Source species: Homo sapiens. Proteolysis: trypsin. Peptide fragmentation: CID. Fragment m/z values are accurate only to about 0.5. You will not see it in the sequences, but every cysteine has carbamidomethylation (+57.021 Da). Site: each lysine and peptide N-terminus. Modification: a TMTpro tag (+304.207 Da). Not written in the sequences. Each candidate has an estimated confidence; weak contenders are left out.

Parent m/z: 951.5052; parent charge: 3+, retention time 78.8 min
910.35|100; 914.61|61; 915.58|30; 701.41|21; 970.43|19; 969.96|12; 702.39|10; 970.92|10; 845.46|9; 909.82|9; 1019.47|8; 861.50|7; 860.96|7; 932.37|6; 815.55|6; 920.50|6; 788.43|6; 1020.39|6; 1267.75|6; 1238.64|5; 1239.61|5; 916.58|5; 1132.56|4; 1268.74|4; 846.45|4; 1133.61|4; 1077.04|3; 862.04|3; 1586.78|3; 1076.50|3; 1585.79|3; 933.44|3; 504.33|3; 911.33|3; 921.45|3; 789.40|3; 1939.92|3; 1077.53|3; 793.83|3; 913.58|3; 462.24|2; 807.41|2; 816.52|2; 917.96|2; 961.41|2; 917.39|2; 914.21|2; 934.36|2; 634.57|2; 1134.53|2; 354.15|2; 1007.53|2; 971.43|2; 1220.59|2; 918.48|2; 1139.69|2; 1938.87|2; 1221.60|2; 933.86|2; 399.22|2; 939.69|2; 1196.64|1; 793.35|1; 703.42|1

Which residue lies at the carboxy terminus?
Residue: arginine (R).

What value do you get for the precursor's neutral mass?
2851.494 Da, i.e. (m/z − 1.00728) × 3.

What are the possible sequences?
GAAPTLVPQQPEQVLSSGSPAASEAR
How sure: 99%

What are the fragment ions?
y4 (462.24); b3 (504.33); y7 (701.41); y8 (788.43); y8 M+1 (789.40); b6 (815.55); b6 M+1 (816.52); y9 (845.46); y9 M+1 (846.45); b14(2+) (860.96); b7 (914.61); b7 M+1 (915.58); y10 (932.37); y10 M+1 (933.44); y19(2+) (970.43); y11 (1019.47); y11 M+1 (1020.39); y12 (1132.56); y12 M+1 (1133.61); b9 (1139.69); b10 (1267.75); b10 M+1 (1268.74); y16 (1585.79); y16 M+1 (1586.78)

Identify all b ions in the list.
b3, b6, b7, b9, b10 and b14.

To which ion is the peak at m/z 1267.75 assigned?
The ion b10 gives the peak at m/z 1267.75; it corresponds to the first 10 residues (GAAPTLVPQQ), charge 1+.

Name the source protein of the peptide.
Pro-interleukin-16 (IL16, Q14005), residues 890 to 915.